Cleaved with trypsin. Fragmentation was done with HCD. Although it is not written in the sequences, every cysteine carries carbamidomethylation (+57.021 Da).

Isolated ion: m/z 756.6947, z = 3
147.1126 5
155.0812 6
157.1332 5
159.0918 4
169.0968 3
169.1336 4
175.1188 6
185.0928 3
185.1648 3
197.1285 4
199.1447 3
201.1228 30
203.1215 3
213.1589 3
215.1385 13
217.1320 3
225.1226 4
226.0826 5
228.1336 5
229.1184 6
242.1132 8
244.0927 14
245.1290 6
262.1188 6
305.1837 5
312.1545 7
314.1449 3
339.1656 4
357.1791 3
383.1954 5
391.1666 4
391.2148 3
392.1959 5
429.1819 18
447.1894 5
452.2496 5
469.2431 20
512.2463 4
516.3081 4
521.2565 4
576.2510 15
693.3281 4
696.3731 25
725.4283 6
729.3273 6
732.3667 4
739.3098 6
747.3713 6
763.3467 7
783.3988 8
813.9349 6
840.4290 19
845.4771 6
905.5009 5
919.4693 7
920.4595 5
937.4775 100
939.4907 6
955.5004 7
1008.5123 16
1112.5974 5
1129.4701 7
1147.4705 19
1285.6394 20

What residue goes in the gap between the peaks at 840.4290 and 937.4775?
Taking the difference yields 97.0485, in agreement with proline (P), residue mass 97.0528.

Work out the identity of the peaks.
147.1126 = y1 +K, 305.1837 = y3 +TG, 452.2496 = y4 +F, 696.3731 = y6 +PF, 783.3988 = y7 +S, 840.4290 = y8 +G, 937.4775 = y9 +P, 469.2431 = y9^2, 1008.5123 = y10 +A, 447.1894 = b4, 1147.4705 = b9, 383.1954 = y7-H2O^2, 919.4693 = y9-H2O, 920.4595 = y9-NH3, 747.3713 = y14-H2O^2, 225.1226 = b2-H2O, 429.1819 = b4-H2O, 576.2510 = b5-H2O, 693.3281 = b6-CH4SO, 739.3098 = b6-H2O, 1129.4701 = b9-H2O, 215.1385 = a2, 155.0812 = int. PG, 169.0968 = int. AP, 185.0928 = int. SP, 217.1320 = int. PF-CO, 226.0826 = int. NE-H2O, 242.1132 = int. PGS, 244.0927 = int. NE, 245.1290 = int. PF, 262.1188 = int. FN, 339.1656 = int. PGSP, 357.1791 = int. NEL, 392.1959 = int. PFF

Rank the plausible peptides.
* ELGM[Oxidation]FYFNELAPGSPFFTGK: 0.99

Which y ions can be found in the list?
y1, y3, y4, y6, y7, y8, y9 and y10.

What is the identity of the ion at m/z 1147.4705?
m/z 1147.4705 is b9: the first 9 residues (ELGMFYFNE), charge 1+.

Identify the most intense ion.
That's y9 at m/z 937.4775, in other words the last 9 residues (PGSPFFTGK), charge 1+.

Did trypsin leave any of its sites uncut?
There are none.